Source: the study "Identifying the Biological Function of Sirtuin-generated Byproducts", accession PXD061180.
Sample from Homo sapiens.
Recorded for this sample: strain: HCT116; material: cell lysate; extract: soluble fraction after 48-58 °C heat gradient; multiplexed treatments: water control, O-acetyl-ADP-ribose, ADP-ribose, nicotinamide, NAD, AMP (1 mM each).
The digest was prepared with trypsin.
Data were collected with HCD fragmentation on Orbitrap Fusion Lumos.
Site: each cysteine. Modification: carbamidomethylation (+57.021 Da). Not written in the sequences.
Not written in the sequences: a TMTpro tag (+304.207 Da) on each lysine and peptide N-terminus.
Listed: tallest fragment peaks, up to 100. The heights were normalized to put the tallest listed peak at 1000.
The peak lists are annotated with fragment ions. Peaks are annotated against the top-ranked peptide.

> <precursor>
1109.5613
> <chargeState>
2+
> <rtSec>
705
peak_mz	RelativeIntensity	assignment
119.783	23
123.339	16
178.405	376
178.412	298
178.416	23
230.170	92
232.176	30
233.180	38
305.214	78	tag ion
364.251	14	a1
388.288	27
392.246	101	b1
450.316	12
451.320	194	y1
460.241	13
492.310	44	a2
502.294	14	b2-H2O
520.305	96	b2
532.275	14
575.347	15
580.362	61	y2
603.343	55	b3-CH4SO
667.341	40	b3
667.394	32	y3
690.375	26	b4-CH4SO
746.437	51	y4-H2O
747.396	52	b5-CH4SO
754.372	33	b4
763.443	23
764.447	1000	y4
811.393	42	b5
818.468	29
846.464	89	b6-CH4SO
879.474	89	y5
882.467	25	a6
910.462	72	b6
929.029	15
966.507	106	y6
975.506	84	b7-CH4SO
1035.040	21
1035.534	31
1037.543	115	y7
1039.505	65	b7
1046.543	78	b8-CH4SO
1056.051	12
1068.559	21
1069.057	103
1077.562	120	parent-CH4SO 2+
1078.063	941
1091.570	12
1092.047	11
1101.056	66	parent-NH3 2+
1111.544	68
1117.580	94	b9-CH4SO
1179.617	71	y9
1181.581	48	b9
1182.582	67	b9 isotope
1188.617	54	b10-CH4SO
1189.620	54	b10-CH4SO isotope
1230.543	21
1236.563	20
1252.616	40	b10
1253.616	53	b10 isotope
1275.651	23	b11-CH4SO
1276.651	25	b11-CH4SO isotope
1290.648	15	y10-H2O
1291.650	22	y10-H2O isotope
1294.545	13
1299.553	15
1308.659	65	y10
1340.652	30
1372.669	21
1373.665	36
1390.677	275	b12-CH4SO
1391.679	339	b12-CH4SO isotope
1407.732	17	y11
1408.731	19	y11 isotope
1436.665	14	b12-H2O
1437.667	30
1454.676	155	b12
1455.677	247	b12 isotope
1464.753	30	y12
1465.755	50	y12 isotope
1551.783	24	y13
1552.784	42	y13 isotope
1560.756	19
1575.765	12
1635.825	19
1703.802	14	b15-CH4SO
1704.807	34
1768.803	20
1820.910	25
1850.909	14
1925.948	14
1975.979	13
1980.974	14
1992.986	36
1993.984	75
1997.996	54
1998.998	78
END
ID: SQM[+15.9949]SGVEAAASDPSEK
Probability correct: 0.99
Lower-ranked matches: none in contention
Modifications: oxidation on M3 | Chemical formula: C79[13C]14H154N20[15N]4O35S | Monoisotopic mass: 2217.1080 Da | Bonds covered: 14 of 15 | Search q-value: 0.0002 | Protein match: FK506-binding protein 15 (FKBP15, Q5T1M5) | Organism: Homo sapiens | Observed mass: 2217.108 Da | Order not fixed by the main ion series: none